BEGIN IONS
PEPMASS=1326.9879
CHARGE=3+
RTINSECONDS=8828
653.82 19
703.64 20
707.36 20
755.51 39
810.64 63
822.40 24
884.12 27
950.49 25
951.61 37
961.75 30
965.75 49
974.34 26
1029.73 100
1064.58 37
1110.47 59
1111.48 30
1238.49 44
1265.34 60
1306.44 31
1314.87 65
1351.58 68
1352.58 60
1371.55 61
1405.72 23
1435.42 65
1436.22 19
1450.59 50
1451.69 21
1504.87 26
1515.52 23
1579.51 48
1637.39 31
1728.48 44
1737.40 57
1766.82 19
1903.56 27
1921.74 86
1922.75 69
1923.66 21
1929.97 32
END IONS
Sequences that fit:
#1 [+229.1629]-HLFQPVINQVVDFYQPTC[+57.0215]IVLQC[+57.0215]GADSLGC[+57.0215]DR: very strong
Modifications: a TMT 6/10/11-plex tag on the N-terminus, carbamidomethylation on C18, carbamidomethylation on C23 and carbamidomethylation on C30; Molecular formula: C172[13C]4H273N46[15N]O52S3; Mass error: -0.3 ppm; Share of listed intensity explained: 85%; Neutral mass: 3977.942 Da
Identified fragments:
- 653.82: b_9²⁺
- 703.64: b_10²⁺
- 707.36: y_6
- 755.51: b_4
- 810.64: b_12²⁺
- 822.40: y_7
- 884.12: b_13²⁺
- 950.49: y_9
- 951.61: b_6
- 961.75: y_17²⁺
- 965.75: b_14²⁺
- 1029.73: b_15²⁺
- 1064.58: b_7
- 1110.47: y_10
- 1111.48: y_10+i
- 1238.49: y_11
- 1265.34: b_19²⁺
- 1314.87: b_20²⁺
- 1351.58: y_12
- 1352.58: y_12+i
- 1371.55: b_21²⁺
- 1405.72: b_10
- 1435.42: b_22²⁺
- 1450.59: y_13
- 1451.69: y_13+i
- 1504.87: b_11
- 1515.52: b_23²⁺
- 1579.51: b_25²⁺
- 1766.82: b_13
- 1921.74: y_17
- 1922.75: y_17+i
- 1929.97: b_14

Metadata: Species of origin: Homo sapiens. Protease: trypsin. Measured on Orbitrap Fusion Lumos (CID). MS2 resolution: low (0.5 m/z tolerance).